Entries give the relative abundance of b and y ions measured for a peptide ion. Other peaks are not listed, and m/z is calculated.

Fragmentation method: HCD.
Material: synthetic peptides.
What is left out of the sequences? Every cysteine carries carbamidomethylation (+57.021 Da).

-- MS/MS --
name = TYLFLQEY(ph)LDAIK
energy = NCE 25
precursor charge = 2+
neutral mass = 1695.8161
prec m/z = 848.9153
# ProductMz, Intensity, label
147.1128, 0.09, y1
265.1183, 1.00, b2
378.2024, 0.90, b3
525.2708, 0.18, b4
586.7836, 0.28, y9^2+
660.3178, 0.14, y10^2+
716.8598, 0.33, y11^2+
802.3746, 0.13, y6
931.4172, 0.36, y7
1059.4758, 0.33, y8
1172.5599, 0.87, y9
1319.6283, 0.94, y10
1432.7124, 0.16, y11
1437.6338, 0.11, b11

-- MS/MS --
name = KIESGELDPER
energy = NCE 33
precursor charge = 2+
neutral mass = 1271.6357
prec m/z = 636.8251
# ProductMz, Intensity, label
175.1190, 0.13, y1
242.1863, 0.05, b2
371.2289, 0.06, b3
401.2143, 1.00, y3
458.2609, 0.02, b4
515.2824, 0.01, b5
516.2413, 0.06, y4
629.3253, 0.06, y5
644.3250, 0.03, b6
757.4091, 0.02, b7
758.3679, 0.04, y6
815.3893, 0.12, y7
872.4360, 0.21, b8
902.4214, 0.29, y8
1031.4640, 0.58, y9
1144.5481, 0.20, y10

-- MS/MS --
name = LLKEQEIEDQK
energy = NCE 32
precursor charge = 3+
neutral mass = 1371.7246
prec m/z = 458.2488
# ProductMz, Intensity, label
147.1128, 0.96, y1
227.1754, 0.19, b2
275.1714, 0.94, y2
390.1983, 0.40, y3
484.3130, 0.08, b4
519.2409, 1.00, y4
573.7855, 0.96, y9^2+
612.3715, 0.14, b5
630.3275, 0.74, y10^2+
632.3250, 0.53, y5
741.4141, 0.38, b6
761.3676, 0.21, y6
889.4261, 0.21, y7
1018.4688, 0.53, y8

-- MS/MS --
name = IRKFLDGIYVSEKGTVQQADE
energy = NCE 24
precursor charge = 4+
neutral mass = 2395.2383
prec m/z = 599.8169
# ProductMz, Intensity, label
148.0604, 1.00, y1
263.0874, 0.98, y2
334.1245, 0.16, y3
387.2371, 0.05, b6^2+
462.1831, 0.09, y4
472.2898, 0.23, b8^2+
553.8215, 0.23, b9^2+
569.9858, 0.11, b15^3+
603.0086, 0.39, b16^3+
603.3557, 0.79, b10^2+
645.6948, 0.56, b17^3+
646.8717, 0.09, b11^2+
688.3810, 0.73, b18^3+
711.3930, 0.12, b12^2+
712.0600, 0.39, b19^3+
750.4023, 0.46, b20^3+
775.4405, 0.08, b13^2+
854.4750, 0.10, b15^2+
904.0093, 0.20, b16^2+
968.0386, 0.25, b17^2+

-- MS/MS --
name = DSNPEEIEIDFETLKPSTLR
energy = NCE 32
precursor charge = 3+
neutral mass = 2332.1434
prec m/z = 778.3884
# ProductMz, Intensity, label
175.1190, 0.14, y1
203.0663, 0.12, b2
317.1092, 0.10, b3
351.2189, 0.03, y6^2+
414.1619, 0.02, b4
458.2847, 0.06, y8^2+
476.2827, 0.03, y4
522.8060, 0.03, y9^2+
573.3355, 1.00, y5
596.3402, 0.18, y10^2+
653.8537, 0.14, y11^2+
672.2471, 0.02, b6
701.4304, 0.30, y6
710.3958, 0.30, y12^2+
774.9171, 0.47, y13^2+
814.5145, 0.14, y7
831.4590, 0.30, y14^2+
895.9803, 0.34, y15^2+
915.5622, 0.25, y8
960.5016, 0.20, y16^2+
1009.0280, 0.43, y17^2+
1044.6047, 0.18, y9
1191.6732, 0.17, y10
1306.7002, 0.28, y11
1419.7842, 0.14, y12
1548.8268, 0.10, y13
1661.9109, 0.03, y14

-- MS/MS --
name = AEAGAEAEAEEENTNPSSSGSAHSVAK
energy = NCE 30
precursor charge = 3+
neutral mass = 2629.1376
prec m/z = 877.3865
# ProductMz, Intensity, label
201.0870, 0.65, b2
272.1241, 0.18, b3
329.1456, 0.24, b4
400.1827, 0.09, b5
404.2504, 0.05, y4
529.2253, 0.19, b6
541.3093, 0.07, y5
557.7780, 0.28, y12^2+
600.2624, 0.07, b7
756.3999, 0.09, y8
800.3421, 0.05, b9
843.4319, 0.20, y9
915.9086, 0.07, y18^2+
930.4639, 0.09, y10
951.4272, 0.20, y19^2+
1015.9485, 0.16, y20^2+
1017.4960, 0.19, y11
1051.4670, 0.19, y21^2+
1114.5487, 1.00, y12
1115.9884, 0.23, y22^2+
1180.0177, 0.09, y24^2+
1215.5363, 0.10, y25^2+

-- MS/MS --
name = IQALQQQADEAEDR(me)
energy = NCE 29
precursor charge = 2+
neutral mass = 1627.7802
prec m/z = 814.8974
# ProductMz, Intensity, label
189.1346, 0.10, y1
242.1499, 0.72, b2
304.1616, 0.08, y2
313.1870, 1.00, b3
426.2711, 0.20, b4
433.2041, 0.06, y3
504.2412, 0.13, y4
554.3297, 0.08, b5
602.2654, 0.07, y10^2+
633.2839, 0.13, y5
658.8075, 0.02, y11^2+
682.3882, 0.07, b6
694.3260, 0.07, y12^2+
748.3108, 0.20, y6
758.3553, 0.06, y13^2+
810.4468, 0.03, b7
819.3479, 0.43, y7
947.4065, 0.38, y8
1075.4651, 0.47, y9
1203.5237, 0.52, y10
1316.6077, 0.20, y11
1387.6448, 0.35, y12

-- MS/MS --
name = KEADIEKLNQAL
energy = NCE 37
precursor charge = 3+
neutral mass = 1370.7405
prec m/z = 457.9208
# ProductMz, Intensity, label
132.1019, 1.00, y1
203.1390, 0.21, y2
258.1448, 0.20, b2
329.1819, 0.20, b3
407.7189, 0.03, b7^2+
444.2089, 0.83, b4
464.2609, 0.15, b8^2+
521.2824, 0.40, b9^2+
522.2902, 0.05, y9^2+
557.2930, 0.38, b5
585.3117, 0.04, b10^2+
622.3301, 0.04, y11^2+
686.3356, 0.50, b6
814.4305, 0.12, b7
927.5146, 0.05, b8
1041.5575, 0.02, b9